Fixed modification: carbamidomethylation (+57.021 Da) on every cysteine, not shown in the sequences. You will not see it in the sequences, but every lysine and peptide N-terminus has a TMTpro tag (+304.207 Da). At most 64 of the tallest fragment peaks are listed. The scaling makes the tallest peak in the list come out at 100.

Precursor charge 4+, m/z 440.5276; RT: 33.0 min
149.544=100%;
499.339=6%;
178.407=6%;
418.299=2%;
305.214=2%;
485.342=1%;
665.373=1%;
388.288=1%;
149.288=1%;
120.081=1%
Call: LFKPPQPPAR, probability 90%
Elemental formula: C71[13C]14H137N17[15N]4O18
Calculated mass: 1758.0802 Da
Precursor mass error: +0.6 ppm
Share of listed intensity explained: 10%
Backbone bonds with an ion: 3 of 9
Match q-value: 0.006
Protein's organism: Homo sapiens
Precursor neutral mass: 1758.081 Da
What each peak is: 120.081 (F immonium); 305.214 (intact tag); 418.299 (b1); 499.339 (b3++); 665.373 (y6)

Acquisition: Sample from Homo sapiens. The sample: strain: HCT116; material: cell lysate; extract: soluble fraction after 48-58 °C heat gradient; multiplexed treatments: water control, O-acetyl-ADP-ribose, ADP-ribose, nicotinamide, NAD, AMP (1 mM each). Proteolysis: trypsin. Instrument and fragmentation method: Orbitrap Fusion Lumos, HCD.